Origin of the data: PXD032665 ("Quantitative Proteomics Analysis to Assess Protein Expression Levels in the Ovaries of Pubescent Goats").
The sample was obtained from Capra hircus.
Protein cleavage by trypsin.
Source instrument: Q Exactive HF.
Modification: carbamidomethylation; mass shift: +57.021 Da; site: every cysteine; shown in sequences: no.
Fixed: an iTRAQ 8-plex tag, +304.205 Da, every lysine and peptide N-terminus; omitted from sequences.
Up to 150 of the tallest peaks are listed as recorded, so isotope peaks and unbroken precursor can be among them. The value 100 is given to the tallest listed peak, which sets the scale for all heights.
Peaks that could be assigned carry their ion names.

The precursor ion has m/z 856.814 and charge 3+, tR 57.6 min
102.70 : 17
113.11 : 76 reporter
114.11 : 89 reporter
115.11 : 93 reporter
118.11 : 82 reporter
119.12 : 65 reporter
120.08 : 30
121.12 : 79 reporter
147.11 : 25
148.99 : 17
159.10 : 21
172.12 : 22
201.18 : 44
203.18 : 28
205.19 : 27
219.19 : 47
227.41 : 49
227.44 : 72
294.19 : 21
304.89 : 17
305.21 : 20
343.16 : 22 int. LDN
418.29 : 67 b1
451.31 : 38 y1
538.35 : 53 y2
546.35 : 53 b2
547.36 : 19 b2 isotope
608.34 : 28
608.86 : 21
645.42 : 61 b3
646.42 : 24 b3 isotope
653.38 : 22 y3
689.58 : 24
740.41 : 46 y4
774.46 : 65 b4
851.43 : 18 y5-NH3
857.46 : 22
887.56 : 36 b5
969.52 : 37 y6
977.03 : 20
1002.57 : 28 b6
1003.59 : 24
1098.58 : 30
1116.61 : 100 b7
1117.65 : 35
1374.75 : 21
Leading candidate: LQVELDNVTGLLTQSDSK [confident]
Calculated monoisotopic mass: 2567.4268 Da | Explained intensity: 63% | Bond coverage: 12 of 17 | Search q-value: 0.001 | Measured neutral mass: 2567.420 Da | Order not shown by the fragments: V8-L12, T13-Q14